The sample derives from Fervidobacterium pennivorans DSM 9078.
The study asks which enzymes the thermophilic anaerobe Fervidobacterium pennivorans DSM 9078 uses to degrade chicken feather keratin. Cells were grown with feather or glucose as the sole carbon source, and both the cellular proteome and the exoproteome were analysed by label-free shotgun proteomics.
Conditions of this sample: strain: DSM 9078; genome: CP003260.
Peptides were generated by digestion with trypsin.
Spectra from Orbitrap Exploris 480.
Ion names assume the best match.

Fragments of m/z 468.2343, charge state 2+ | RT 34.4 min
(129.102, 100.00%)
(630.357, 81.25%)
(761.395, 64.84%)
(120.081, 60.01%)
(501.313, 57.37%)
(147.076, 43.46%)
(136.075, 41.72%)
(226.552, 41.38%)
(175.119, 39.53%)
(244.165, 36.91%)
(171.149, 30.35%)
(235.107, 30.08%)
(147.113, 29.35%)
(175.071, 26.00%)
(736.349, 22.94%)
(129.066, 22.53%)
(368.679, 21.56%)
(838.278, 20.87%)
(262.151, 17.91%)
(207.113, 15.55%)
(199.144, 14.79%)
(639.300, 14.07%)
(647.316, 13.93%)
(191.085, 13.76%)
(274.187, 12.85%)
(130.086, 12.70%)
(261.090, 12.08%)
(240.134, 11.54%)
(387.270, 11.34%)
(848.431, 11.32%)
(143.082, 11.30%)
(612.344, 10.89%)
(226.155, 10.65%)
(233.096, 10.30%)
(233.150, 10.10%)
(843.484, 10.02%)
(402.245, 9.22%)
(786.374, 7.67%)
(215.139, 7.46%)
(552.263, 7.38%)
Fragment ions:
  147.076 a2
  175.071 b2
  175.119 y1
  274.187 y2
  387.270 y3
  501.313 y4
  612.344 y5-H2O
  630.357 y5
  761.395 y6
  848.431 y7
Shortlist:
  SSMENLVR, 0.99
Molecular formula: C37H66N12O14S
Mass error: -0.2 ppm
Cleavages seen: 7 of 7
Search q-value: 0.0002
From protein: ABC-type dipeptide/oligopeptide/nickel transport system, permease component (Ferpe_1460, H9UDD6)
Residues whose order the peaks leave open: none